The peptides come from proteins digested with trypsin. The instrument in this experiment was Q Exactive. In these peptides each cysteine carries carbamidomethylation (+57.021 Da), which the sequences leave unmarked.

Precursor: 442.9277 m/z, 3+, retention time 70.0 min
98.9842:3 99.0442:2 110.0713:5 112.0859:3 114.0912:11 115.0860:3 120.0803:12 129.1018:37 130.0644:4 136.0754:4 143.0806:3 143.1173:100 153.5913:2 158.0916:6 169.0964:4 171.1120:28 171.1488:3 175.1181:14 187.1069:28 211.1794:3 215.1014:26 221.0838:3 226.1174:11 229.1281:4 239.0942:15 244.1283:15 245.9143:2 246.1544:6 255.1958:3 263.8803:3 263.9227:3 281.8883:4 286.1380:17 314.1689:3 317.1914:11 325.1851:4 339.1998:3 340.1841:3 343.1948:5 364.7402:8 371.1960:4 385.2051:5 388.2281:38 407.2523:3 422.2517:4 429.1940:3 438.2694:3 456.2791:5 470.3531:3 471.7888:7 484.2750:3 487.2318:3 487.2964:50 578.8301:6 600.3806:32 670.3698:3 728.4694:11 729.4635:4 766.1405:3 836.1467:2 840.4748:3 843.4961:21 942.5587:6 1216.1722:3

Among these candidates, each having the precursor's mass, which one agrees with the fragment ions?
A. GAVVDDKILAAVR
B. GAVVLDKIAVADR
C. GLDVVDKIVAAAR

The answer is GLDVVDKIVAAAR, option C. Matching the b and y ions to the spectrum gives 1 for A, 1 for B and 18 for C.

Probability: 0.99
Peak annotations: imm. R-NH3 (112.09); int. AA-CO (115.09); int. AA (143.08); a(2) (143.12); y(1)-NH3 (158.09); b(2) (171.11); y(1) (175.12); int. DV-CO (187.11); int. DV (215.10); y(2)-NH3 (229.13); int. DK (244.13); y(2) (246.15); b(3) (286.14); int. DVV (314.17); y(3) (317.19); int. VDK (343.19); y(7)++ (364.74); y(4)-NH3 (371.20); b(4) (385.21); y(4) (388.23); y(8)++ (422.25); int. DVVD (429.19); a(5) (456.28); y(9)++ (471.79); b(5) (484.28); y(5) (487.30); y(11)++ (578.83); y(6) (600.38); y(7) (728.47); b(8) (840.47); y(8) (843.50); y(9) (942.56)